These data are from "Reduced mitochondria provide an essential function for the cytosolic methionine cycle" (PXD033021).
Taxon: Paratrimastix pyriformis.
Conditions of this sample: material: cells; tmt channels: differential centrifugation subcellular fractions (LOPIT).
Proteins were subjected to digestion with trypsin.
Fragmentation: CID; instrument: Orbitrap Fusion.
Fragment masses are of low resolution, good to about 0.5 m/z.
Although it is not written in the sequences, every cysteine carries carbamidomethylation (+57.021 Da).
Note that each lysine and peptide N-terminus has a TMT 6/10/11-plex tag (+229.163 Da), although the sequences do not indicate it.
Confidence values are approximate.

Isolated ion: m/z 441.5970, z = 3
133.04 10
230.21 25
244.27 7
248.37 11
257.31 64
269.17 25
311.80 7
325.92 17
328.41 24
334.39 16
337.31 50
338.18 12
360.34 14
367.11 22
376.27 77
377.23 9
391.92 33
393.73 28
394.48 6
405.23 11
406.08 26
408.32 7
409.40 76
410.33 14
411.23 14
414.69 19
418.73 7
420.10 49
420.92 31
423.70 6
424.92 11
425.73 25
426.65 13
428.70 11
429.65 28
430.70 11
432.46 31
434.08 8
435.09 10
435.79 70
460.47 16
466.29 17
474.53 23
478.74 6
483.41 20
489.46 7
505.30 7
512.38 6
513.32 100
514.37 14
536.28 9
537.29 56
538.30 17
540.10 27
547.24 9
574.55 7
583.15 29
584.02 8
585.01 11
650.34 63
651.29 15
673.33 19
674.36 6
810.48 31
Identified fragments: 257.31 -> y2(2+) | 269.17 -> b3(2+) | 325.92 -> b4(2+) | 337.31 -> y3(2+) | 367.11 -> b1 | 376.27 -> y1 | 377.23 -> y1 M+1 | 393.73 -> y4(2+) | 435.79 -> prec-18(3+) | 466.29 -> b2 | 474.53 -> b6(2+) | 478.74 -> y6(2+) | 513.32 -> y2 | 514.37 -> y2 M+1 | 537.29 -> b3 | 538.30 -> b3 M+1 | 650.34 -> b4 | 651.29 -> b4 M+1 | 673.33 -> y3 | 674.36 -> y3 M+1 | 810.48 -> b5
Best candidate: HVALCHK
Confidence: 0.99
Elemental formula: C53[13C]8H101N15[15N]2O13S; Calculated mass: 1321.7695 Da; Error: -0.2 ppm; Bonds covered: 6 of 6; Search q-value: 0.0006; Source protein: Uncharacterized protein (PAPYR_11845, A0ABQ8U5D1); Residues the ladder does not order: none